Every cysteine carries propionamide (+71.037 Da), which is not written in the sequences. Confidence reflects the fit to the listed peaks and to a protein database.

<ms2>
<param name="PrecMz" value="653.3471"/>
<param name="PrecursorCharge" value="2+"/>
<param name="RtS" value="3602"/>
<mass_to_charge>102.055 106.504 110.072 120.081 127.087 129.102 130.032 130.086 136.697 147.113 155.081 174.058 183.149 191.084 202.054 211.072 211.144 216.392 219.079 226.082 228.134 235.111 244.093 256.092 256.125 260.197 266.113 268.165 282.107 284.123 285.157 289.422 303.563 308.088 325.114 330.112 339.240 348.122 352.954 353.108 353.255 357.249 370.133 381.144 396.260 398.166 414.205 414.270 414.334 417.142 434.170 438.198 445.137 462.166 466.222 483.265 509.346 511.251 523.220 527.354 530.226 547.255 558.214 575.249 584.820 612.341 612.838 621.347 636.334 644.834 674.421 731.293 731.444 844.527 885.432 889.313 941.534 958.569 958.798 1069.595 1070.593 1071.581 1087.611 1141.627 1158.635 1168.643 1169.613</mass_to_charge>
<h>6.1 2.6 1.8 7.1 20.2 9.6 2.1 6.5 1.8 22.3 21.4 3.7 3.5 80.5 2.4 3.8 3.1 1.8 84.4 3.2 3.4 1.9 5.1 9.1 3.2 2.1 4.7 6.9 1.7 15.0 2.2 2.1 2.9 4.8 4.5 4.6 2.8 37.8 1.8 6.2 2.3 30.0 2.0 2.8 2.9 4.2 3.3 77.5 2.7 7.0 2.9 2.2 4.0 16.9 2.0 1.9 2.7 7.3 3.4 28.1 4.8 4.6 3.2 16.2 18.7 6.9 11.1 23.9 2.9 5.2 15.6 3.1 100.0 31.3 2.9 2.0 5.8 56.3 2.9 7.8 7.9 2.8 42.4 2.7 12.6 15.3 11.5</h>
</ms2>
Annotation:
102.055: immonium E
120.081: immonium F
129.102: y1-H2O
130.086: y1-NH3
147.113: y1
155.081: b2-CH4SO
183.149: int(PL-CO)
191.084: a2
211.144: int(PL)
219.079: b2
226.082: int(EN-H2O)
228.134: int(NL)
244.093: int(EN)
260.197: y2
268.165: int(LGP)
284.123: b3-CH4SO
285.157: int(NLG)
330.112: b3-H2O
339.240: y3-H2O
348.122: b3
357.249: y3
396.260: y4-H2O
398.166: b4-CH4SO
414.270: y4
434.170: a4
445.137: b4-NH3
462.166: b4
511.251: b5-CH4SO
527.354: y5
547.255: a5
575.249: b5
621.347: precursor-CH4SO^2
644.834: precursor-NH3^2
674.421: y6
731.444: y7
844.527: y8
941.534: y9-NH3
958.569: y9
1069.595: y10-H2O
1070.593: y10-NH3
1087.611: y10
1141.627: y11-NH3
Peptide: M(ox)AENLGFLGPLK
Assignment confidence: near certain
Modified residues: oxidation on M1; Calculated monoisotopic mass: 1304.6799 Da; Share of listed intensity explained: 79%; Cleavages seen: 10 of 11; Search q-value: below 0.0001

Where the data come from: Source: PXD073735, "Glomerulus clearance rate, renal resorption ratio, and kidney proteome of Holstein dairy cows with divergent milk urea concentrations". The specimen is from Bos taurus. Sample details: strain: German Holstein; material: kidney cortex and medulla; medium: total mixed ration, 15% crude protein. Protease: trypsin. Mass spectrometer: Q Exactive HF.